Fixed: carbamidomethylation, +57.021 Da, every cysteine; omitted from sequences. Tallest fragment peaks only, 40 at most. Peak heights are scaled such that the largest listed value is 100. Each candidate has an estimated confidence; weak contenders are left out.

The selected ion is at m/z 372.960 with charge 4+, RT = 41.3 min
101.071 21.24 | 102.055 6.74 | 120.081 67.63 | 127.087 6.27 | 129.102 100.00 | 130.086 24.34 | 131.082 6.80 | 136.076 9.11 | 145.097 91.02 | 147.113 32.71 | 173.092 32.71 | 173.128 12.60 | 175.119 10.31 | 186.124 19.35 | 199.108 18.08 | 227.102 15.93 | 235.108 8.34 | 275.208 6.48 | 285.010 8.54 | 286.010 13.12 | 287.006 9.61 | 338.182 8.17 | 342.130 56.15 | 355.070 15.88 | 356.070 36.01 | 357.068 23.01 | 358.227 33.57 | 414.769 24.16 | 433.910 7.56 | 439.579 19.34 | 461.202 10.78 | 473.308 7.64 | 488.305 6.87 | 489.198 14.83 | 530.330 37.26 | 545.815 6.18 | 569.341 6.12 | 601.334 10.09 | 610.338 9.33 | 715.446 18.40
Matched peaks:
147.113 y1 +K
275.208 y2 +K
473.308 y4 +PT
530.330 y5 +G
715.446 y7 +GK
358.227 y7++
414.769 y8++ +L
488.305 y9++ +F
545.815 y10++ +D
610.338 y11++ +E
439.579 y12+++ +P
173.092 b2 +TA
129.102 y1-H2O
130.086 y1-NH3
601.334 y11-H2O++
145.097 a2
186.124 int(GK)
199.108 int(PT)
227.102 int(PE)
342.130 int(PED)
489.198 int(PEDF)
102.055 imm. E
120.081 imm. F
Peptide call: TAPEDFLGKGPTKK [highly likely]
Measured neutral mass: 1487.811 Da
Order not fixed by the main ion series: T1-A2, G8-K9, P11-T12

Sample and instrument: The sample was obtained from Homo sapiens. Recorded for this sample: strain: K562; material: nuclear fraction; extract: total protein; method: nanoLC-MS/MS Q Exactive Plus, data-dependent. Digestion: trypsin. For these spectra the fragmentation method was HCD.